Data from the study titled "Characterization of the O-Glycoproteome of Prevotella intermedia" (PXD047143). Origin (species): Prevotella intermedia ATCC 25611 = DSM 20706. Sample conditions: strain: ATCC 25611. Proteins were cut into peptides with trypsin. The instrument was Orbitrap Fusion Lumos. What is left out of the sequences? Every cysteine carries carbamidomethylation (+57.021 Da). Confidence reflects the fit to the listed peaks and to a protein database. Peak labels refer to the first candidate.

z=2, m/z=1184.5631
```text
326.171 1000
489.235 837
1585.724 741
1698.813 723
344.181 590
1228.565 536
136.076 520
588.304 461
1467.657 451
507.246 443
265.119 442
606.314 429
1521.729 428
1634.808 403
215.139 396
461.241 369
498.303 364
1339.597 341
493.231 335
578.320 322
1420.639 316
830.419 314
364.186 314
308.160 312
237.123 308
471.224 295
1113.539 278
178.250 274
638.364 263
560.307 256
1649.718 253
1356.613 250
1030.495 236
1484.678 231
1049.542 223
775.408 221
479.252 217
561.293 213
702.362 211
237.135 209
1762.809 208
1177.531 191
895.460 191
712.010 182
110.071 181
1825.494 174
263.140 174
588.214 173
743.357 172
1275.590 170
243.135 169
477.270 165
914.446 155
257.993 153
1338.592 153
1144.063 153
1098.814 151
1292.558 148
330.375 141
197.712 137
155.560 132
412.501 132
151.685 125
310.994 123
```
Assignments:
326.171 b(3)-H2O
489.235 b(4)-H2O
1585.724 y(14)-CH4SO
1698.813 y(15)-CH4SO
344.181 b(3)
1228.565 y(11)-CH4SO
136.076 immonium Y
588.304 b(5)-H2O
507.246 b(4)
606.314 b(5)
215.139 a(2)
498.303 y(4)
578.320 a(5)
830.419 y(7)
364.186 int(TYV)
1113.539 y(10)-CH4SO
638.364 y(6)-CH4SO
1649.718 y(14)
1356.613 y(12)-CH4SO
1030.495 y(9)
1484.678 y(13)-CH4SO
479.252 a(4)
702.362 y(6)
1762.809 y(15)
1177.531 y(10)
895.460 y(8)-CH4SO
110.071 immonium H
243.135 b(2)
477.270 int(LTYV)
1292.558 y(11)
Suggested sequence: ELTYVLTQQDM[Oxidation]AEQGM[Oxidation]HTIK
P(correct): 99%
Other possibilities: none
Modifications: oxidation on M11 and oxidation on M16
Elemental formula: C100H162N26O36S2
Monoisotopic mass: 2367.1086 Da
Share of listed intensity explained: 58%
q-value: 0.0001
Measured neutral mass: 2367.112 Da
Order not fixed by the main ion series: E1-L2, T7-Q9, A12-E13, G15-M16, H17-K20